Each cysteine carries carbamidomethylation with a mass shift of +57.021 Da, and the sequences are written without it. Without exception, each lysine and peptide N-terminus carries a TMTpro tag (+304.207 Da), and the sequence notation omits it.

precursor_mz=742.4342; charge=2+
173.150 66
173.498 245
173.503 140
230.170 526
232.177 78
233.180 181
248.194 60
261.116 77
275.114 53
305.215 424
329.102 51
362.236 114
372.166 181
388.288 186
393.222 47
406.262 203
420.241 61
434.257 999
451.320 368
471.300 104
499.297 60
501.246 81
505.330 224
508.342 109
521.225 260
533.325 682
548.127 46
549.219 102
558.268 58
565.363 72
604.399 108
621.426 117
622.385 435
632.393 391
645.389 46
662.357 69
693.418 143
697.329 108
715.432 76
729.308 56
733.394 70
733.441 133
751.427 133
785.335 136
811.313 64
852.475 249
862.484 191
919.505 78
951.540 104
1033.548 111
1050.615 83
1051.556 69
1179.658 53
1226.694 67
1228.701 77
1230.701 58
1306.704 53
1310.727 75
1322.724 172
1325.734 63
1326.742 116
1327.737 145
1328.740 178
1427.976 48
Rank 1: EVVTEGNK, very high
Elemental formula: C52[13C]14H112N12[15N]4O21 | Intensity explained: 51% | Backbone bonds with an ion: 7 of 7 | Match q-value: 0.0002 | Measured neutral mass: 1482.854 Da | Stretches of unproven order: none
Matched peaks:
  451.32 y1
  565.36 y2
  622.39 y3
  751.43 y4
  852.48 y5
  951.54 y6
  1050.62 y7
  434.26 b1
  533.33 b2
  632.39 b3
  733.44 b4
  862.48 b5
  919.51 b6
  1033.55 b7
  715.43 b4-H2O
  406.26 a1
  505.33 a2
  604.40 a3
  305.22 cleaved tag

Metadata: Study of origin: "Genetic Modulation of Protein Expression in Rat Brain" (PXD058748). Sample organism: Rattus norvegicus. The protease here was trypsin. Recorded with HCD fragmentation (instrument: Orbitrap Fusion).